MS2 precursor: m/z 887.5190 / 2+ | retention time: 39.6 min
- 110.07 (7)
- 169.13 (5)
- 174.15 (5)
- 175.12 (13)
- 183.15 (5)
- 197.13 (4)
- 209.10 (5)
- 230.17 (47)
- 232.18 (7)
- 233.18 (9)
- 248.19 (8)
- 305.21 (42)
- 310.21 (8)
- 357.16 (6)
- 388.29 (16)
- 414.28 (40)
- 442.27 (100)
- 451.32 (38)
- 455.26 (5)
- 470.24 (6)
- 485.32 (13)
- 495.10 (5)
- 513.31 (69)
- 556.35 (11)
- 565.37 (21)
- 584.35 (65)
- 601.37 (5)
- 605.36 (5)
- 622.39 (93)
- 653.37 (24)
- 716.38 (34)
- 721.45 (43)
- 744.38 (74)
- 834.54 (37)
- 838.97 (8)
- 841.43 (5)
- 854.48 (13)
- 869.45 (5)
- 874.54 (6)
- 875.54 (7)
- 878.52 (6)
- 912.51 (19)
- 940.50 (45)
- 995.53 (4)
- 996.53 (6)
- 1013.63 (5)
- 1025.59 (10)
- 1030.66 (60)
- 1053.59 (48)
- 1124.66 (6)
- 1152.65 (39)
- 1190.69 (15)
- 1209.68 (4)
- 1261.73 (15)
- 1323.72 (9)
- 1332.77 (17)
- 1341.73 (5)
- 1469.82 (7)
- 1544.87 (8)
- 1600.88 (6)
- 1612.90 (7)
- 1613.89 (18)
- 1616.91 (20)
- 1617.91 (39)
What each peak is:
mz,ion
110.07,immonium H
169.13,int PV-CO
197.13,int PV
305.21,whole tag
310.21,int PVL
357.16,int C[+57.0215]PV
414.28,a1
442.27,b1
451.32,y1
470.24,int C[+57.0215]PVL
485.32,a2
513.31,b2
556.35,a3
565.37,y2
584.35,b3
605.36,y3-NH3
622.39,y3
716.38,a4
721.45,y4
744.38,b4
834.54,y5
841.43,b5
878.52,precursor-H2O²⁺
912.51,a6
940.50,b6
1013.63,y7-NH3
1025.59,a7
1030.66,y7
1053.59,b7
1124.66,a8
1152.65,b8
1190.69,y8
1209.68,b9
1261.73,y9
1323.72,b10
1332.77,y10
Rank 1: [+304.2071]-HAAC[+57.0215]PVLVGNK[+304.2071], almost certain
PTMs: a TMTpro tag on the N-terminus, carbamidomethylation on C4 and a TMTpro tag on K11
Monoisotopic mass: 1773.0217 Da
Precursor error: +1.0 ppm
Share of listed intensity explained: 77%
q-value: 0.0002
Precursor neutral mass: 1773.023 Da
Order taken from the database: none

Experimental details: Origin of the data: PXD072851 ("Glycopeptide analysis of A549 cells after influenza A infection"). Conditions of this sample: organism: Homo sapiens; influenza A virus; strain: A549; material: cells; fraction: F13. Proteins were subjected to digestion with trypsin. Fragmentation | HCD.